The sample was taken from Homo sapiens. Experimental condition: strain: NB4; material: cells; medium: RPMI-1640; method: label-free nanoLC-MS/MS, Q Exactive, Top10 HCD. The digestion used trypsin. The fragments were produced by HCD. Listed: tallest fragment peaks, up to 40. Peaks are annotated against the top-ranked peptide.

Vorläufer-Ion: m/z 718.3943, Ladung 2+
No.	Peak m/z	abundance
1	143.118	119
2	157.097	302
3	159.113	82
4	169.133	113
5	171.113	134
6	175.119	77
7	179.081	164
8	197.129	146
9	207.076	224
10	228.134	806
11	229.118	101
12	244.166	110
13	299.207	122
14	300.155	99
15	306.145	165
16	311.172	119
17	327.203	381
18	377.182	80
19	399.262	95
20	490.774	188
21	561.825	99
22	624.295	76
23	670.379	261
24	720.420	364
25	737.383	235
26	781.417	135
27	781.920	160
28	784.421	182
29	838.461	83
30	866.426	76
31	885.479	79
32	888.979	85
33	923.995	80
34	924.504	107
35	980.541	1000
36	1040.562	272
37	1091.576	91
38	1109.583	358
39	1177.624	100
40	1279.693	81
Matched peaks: 244.17: y2 +PK, 670.38: y6, 784.42: y7 +N, 980.54: y9 +PV, 490.77: y9++, 1109.58: y10 +E, 1279.69: y12 +AV, 157.10: b1 +(+43.01)-I, 228.13: b2 +A, 327.20: b3 +V, 1091.58: y10-H2O, 299.21: a3, 143.12: int(AV-CO), 169.13: int(PV-CO), 171.11: int(AV), 197.13: int(PV), 229.12: int(VE), 300.16: int(AVE), 311.17: int(PVN), 624.30: int(PVNPSE)
Putative IDs:
1. (+43.01)-IAVEPVNPSELPK [confident]
Modified residues: carbamylation on the N-terminus
Calculated monoisotopic mass: 1434.7718 Da
Intensity explained: 63%
Backbone bonds with an ion: 7 of 12
Measured neutral mass: 1434.774 Da